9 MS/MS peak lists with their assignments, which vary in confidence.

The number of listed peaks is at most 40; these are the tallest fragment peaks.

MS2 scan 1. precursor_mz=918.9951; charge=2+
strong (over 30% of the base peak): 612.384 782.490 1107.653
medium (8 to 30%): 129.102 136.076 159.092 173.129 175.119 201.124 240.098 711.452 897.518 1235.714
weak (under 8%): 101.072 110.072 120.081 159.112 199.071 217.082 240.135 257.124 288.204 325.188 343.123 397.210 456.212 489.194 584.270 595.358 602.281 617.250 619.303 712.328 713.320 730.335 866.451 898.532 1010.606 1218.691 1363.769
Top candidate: LSGSEQQPLDAVPNIIR
Posterior probability: 0.99
Peak labels:
101.072	imm Q
173.129	a2
175.119	y1
199.071	int(SE-H2O)
201.124	b2
217.082	int(SE)
240.135	b3-H2O
257.124	int(QQ)
288.204	y2
325.188	int(PNI)
397.210	int(PLDA)
456.212	b5-H2O
584.270	b6-H2O
595.358	y5-NH3
602.281	b6
612.384	y5
711.452	y6
712.328	b7-H2O
730.335	b7
782.490	y7
897.518	y8
1010.606	y9
1107.653	y10
1218.691	y11-NH3
1235.714	y11
1363.769	y12

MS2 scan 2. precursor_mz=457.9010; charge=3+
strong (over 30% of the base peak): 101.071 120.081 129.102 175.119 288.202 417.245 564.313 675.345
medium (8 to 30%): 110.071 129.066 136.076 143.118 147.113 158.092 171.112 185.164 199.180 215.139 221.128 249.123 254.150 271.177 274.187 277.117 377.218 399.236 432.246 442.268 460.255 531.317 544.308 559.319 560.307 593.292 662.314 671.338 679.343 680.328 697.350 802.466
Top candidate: KTFTDSQFEIR
Posterior probability: 0.99
Peak labels:
101.071	imm Q
120.081	imm F
158.092	y1-NH3
175.119	y1
221.128	int(TF-CO)
249.123	int(TF)
271.177	y2-NH3
277.117	int(FE)
288.202	y2
377.218	b3
399.236	y3-H2O
417.245	y3
460.255	b4-H2O
564.313	y4
593.292	b5
662.314	b6-H2O
675.345	y5-NH3
680.328	b6

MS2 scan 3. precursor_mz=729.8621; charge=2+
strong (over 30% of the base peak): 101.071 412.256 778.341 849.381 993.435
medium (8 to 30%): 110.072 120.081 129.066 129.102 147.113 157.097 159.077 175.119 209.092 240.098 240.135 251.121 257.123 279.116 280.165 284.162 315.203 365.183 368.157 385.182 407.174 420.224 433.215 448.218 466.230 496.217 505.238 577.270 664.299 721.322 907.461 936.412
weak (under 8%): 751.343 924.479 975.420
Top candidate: MFQQQQQQPPAK
Posterior probability: 0.99
Peak labels:
101.071	imm Q
120.081	imm F
129.102	y1-H2O
147.113	y1
251.121	a2
279.116	b2
315.203	y3
385.182	int(QQQ)
407.174	b3
412.256	y4
907.461	y8-NH3
924.479	y8

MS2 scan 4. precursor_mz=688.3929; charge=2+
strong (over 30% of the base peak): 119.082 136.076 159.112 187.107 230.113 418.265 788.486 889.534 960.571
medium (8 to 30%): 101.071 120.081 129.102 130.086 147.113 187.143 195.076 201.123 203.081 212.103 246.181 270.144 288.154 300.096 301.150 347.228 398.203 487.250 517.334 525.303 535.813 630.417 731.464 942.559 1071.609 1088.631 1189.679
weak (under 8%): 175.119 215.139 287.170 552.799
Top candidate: SVTQATGTLVATVK
Posterior probability: 0.99
Peak labels:
101.071	imm Q
129.102	y1-H2O
130.086	y1-NH3
147.113	y1
159.112	a2
187.107	b2
187.143	int(TL-CO)
201.123	int(VT)
212.103	int(TQ-H2O)
215.139	int(TL)
230.113	int(TQ)
246.181	y2
270.144	b3-H2O
288.154	b3
301.150	int(TQA)
347.228	y3
398.203	b4-H2O
418.265	y4
487.250	b5
517.334	y5
535.813	y11-H2O++
630.417	y6
731.464	y7
788.486	y8
889.534	y9
942.559	y10-H2O
960.571	y10
1071.609	y11-NH3
1088.631	y11
1189.679	y12

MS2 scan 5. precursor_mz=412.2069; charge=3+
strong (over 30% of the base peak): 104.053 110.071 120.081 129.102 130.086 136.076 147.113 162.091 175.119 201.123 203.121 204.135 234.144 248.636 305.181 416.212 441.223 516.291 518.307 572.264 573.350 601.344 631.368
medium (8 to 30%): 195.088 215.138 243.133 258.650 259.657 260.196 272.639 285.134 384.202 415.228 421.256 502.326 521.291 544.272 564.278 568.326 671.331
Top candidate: VFHGMVMQTGK
Posterior probability: 0.99
Peak labels:
104.053	imm M
110.071	imm H
120.081	imm F
129.102	y1-H2O
130.086	y1-NH3
147.113	y1
195.088	int(HG)
204.135	y2
285.134	int(FH)
305.181	y3
384.202	b3
415.228	y4-H2O
416.212	y4-NH3
441.223	b4
544.272	a5
564.278	y5
572.264	b5
671.331	b6

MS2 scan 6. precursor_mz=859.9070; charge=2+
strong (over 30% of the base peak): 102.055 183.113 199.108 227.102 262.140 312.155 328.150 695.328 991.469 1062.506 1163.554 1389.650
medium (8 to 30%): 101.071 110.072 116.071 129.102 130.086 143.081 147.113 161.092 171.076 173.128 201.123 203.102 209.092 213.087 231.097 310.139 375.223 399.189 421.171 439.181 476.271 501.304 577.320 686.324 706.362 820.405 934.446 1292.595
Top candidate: VTEPETAGNNETTLDK
Posterior probability: 0.99
Peak labels:
102.055	imm E
129.102	y1-H2O
130.086	y1-NH3
147.113	y1
173.128	a2
183.113	b2-H2O
199.108	int(EP-CO)
201.123	b2
203.102	int(TT)
209.092	int(EP-H2O)
213.087	int(TE-H2O)
227.102	int(EP)
231.097	int(TE)
262.140	y2
310.139	int(TEP-H2O)
312.155	b3-H2O
328.150	int(TEP)
375.223	y3
399.189	int(PETA)
476.271	y4
577.320	y5
686.324	y13-H2O++
695.328	y13++
706.362	y6
820.405	y7
934.446	y8
991.469	y9
1062.506	y10
1163.554	y11
1292.595	y12
1389.650	y13

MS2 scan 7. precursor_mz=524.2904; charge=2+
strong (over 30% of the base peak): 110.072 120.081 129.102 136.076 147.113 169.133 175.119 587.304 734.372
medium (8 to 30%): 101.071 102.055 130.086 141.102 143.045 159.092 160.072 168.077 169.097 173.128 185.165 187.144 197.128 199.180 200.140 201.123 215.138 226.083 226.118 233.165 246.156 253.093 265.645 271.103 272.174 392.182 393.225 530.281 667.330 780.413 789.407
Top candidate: APVIYDLEK
Posterior probability: 0.99
Peak labels:
102.055	imm E
129.102	y1-H2O
130.086	y1-NH3
136.076	imm Y
141.102	a2
147.113	y1
169.097	b2
667.330	y5
780.413	y6

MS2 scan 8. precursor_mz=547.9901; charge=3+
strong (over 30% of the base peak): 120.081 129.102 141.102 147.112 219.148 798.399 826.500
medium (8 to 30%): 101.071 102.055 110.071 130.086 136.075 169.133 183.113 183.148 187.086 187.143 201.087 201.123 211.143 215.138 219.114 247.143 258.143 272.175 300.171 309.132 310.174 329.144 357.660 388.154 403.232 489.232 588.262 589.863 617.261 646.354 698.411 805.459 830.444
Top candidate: VFAEQLKPLVQLEK
Posterior probability: 0.60
Peak labels:
101.071	imm Q
102.055	imm E
120.081	imm F
129.102	y1-H2O
130.086	y1-NH3
147.112	y1
219.148	a2
247.143	b2
258.143	y2-H2O
300.171	b3-H2O
329.144	int(AEQ)
589.863	y10-NH3++
698.411	y12++
826.500	y7

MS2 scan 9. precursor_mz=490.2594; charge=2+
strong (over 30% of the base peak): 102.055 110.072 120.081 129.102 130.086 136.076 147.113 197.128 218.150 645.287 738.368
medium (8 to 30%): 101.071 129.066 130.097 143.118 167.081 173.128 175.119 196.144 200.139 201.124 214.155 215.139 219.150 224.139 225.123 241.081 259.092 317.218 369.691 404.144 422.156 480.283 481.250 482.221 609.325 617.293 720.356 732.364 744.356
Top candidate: QLEEYVAK
Posterior probability: 0.99
Peak labels:
101.071	a1
102.055	imm E
129.102	y1-H2O
130.086	y1-NH3
136.076	imm Y
147.113	y1
200.139	y2-H2O
201.124	y2-NH3
214.155	a2
218.150	y2
224.139	b2-H2O
225.123	b2-NH3
241.081	int(EE-H2O)
259.092	int(EE)
317.218	y3
369.691	y6++
404.144	int(EEY-H2O)
422.156	int(EEY)
480.283	y4
481.250	prec-H2O++
482.221	b4-H2O
609.325	y5
645.287	b5-H2O
720.356	y6-H2O
738.368	y6
744.356	b6-H2O

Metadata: Species of origin: Drosophila melanogaster. Proteins were cut into peptides with trypsin. The instrument was Q Exactive, and the fragmentation method was HCD.